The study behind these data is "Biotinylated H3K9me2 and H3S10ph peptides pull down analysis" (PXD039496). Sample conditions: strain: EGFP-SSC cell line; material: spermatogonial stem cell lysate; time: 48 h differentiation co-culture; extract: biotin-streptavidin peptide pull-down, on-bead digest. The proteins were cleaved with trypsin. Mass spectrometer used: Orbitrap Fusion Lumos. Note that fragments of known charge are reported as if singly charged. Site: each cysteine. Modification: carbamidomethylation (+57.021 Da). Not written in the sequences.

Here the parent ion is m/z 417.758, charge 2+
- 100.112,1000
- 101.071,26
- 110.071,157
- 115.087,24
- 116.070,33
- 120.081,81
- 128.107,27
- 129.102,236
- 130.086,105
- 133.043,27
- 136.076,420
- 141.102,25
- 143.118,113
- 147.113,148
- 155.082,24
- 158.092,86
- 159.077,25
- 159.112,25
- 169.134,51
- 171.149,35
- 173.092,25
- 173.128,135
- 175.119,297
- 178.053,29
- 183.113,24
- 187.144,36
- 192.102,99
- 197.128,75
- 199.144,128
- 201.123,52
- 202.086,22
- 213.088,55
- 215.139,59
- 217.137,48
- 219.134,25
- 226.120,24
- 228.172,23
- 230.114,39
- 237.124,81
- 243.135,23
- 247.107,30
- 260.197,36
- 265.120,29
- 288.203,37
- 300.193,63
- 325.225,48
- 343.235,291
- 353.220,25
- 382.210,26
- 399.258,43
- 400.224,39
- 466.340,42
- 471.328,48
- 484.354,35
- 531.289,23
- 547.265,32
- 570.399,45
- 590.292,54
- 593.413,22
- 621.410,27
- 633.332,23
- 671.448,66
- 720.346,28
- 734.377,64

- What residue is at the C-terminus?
  Lysine [K].

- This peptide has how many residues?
  Its length is 7 residues.

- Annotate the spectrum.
  129.102 y1-H2O
130.086 y1-NH3
136.076 imm(Y)
147.113 y1
228.172 y2-H2O
237.124 a2
247.107 b2-H2O
265.120 b2
325.225 y3-H2O
343.235 y3
471.328 y4
570.399 y5
671.448 y6

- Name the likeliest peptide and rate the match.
  1) YTVKPVK [98%]

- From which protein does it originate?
  Large ribosomal subunit protein uL2m (Mrpl2, Q9D773), residues 72 to 78.

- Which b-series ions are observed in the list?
  b2.